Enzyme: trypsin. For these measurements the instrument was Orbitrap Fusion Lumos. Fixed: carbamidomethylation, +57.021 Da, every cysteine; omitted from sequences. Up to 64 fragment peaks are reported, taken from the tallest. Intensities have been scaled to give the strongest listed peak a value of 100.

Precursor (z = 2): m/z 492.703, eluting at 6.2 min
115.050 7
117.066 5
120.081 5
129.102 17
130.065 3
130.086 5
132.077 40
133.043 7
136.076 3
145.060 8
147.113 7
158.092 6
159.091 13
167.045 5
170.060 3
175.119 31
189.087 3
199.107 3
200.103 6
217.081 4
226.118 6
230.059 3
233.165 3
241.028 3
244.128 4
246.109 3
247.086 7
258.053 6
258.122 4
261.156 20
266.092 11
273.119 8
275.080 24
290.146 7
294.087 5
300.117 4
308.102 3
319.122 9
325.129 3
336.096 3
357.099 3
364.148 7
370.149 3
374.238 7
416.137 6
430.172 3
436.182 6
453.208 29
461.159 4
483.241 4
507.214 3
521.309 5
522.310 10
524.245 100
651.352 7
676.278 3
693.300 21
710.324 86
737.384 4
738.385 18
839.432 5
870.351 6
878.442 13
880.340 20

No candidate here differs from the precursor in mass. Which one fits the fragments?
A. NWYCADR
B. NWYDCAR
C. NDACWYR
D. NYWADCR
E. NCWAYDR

E, which is NCWAYDR. The number of matched b and y ions is 3 for A, 2 for B, 2 for C, 2 for D and 8 for E.

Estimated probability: 0.99
Peak annotations: 524.245: y4+ | 710.324: y5+ | 175.119: y1+ | 453.208: y3+ | 275.080: b2+ | 693.300: y5-NH3+ | 159.091: imm(W) | 273.119: y2-NH3+ | 290.146: y2+ | 133.043: imm(C(cam)) | 247.086: a2+ | 870.351: y6+ | 158.092: y1-NH3+ | 258.053: b2-NH3+ | 436.182: y3-NH3+ | 258.122: int. WA | 461.159: b3+ | 507.214: y4-NH3+ | 136.076: imm(Y)